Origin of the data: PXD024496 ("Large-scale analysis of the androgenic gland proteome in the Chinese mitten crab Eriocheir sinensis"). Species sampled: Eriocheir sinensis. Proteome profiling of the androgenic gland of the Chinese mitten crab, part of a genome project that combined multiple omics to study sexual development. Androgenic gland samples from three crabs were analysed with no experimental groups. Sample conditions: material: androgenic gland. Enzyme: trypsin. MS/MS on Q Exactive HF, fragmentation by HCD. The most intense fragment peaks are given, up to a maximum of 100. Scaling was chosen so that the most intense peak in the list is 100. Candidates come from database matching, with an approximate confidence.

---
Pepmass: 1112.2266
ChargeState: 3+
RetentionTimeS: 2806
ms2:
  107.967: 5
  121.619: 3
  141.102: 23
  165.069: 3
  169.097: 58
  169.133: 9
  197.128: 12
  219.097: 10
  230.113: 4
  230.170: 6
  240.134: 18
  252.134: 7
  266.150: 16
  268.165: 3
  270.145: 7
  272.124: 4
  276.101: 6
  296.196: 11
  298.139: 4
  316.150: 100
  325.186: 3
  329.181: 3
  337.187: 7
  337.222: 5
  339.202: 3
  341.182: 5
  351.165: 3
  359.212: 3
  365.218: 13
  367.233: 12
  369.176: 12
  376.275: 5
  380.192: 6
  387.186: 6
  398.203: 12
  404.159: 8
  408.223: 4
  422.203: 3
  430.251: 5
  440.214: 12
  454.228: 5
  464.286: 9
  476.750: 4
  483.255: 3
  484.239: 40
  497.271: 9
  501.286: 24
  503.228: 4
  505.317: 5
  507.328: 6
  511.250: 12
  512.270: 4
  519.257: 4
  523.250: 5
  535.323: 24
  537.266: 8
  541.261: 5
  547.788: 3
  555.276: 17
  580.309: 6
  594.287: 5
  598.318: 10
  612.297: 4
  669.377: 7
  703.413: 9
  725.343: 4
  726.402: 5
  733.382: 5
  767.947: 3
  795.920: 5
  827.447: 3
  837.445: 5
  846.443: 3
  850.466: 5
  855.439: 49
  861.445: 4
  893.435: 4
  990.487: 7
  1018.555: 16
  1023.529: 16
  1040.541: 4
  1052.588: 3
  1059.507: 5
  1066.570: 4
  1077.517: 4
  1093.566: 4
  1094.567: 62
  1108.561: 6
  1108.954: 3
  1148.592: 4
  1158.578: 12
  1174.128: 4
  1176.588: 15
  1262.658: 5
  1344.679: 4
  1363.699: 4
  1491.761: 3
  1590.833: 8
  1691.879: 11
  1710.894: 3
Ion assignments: 230.170 intact tag | 276.101 b2 | 376.275 y1 | 404.159 b3 | 503.228 b4 | 505.317 y2 | 767.947 y10²⁺ | 1052.588 y15²⁺ | 1174.128 y17²⁺
Possible peptides:
1. M(+15.99)QQVENELDQAQEQLSAANTK(+229.16)LDEK(+229.16) 0.55
2. none of these 0.45